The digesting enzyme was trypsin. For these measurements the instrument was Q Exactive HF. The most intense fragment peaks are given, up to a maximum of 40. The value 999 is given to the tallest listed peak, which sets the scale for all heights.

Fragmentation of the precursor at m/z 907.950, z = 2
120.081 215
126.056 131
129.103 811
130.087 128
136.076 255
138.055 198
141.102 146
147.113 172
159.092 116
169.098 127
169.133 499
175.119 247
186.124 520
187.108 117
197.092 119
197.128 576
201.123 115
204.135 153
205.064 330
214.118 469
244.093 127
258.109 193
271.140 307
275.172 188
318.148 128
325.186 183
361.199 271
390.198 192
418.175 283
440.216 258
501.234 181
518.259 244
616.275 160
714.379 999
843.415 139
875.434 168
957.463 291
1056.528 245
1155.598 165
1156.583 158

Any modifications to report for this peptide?
Affirmative: oxidation on M4.

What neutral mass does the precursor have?
(m/z − 1.00728) × 2 = 1813.885 Da.

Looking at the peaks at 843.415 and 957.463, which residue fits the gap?
Subtraction gives 114.048, which matches the residue mass of asparagine (N) (114.043).

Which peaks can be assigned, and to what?
y1 (147.113); y2 (204.135); y3 (275.172); y4 (390.198); y5 (518.259); y7 (714.379); y8 (843.415); y9 (957.463); y10 (1056.528); y11 (1155.598); b2 (214.118); b3 (271.140); b4 (418.175); y1-H2O (129.103); y1-NH3 (130.087); y2-NH3 (187.108); y5-NH3 (501.234); b2-NH3 (197.092); a2 (186.124); int. PV-CO (169.133); int. PV (197.128); int. GM[Oxidation] (205.064); int. NE (244.093); int. GM[Oxidation]L (318.148); int. PVQ (325.186); int. VNEP (440.216)

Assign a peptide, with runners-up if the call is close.
NVGM[Oxidation]LEVVNEPVQDAGK (confidence 99%)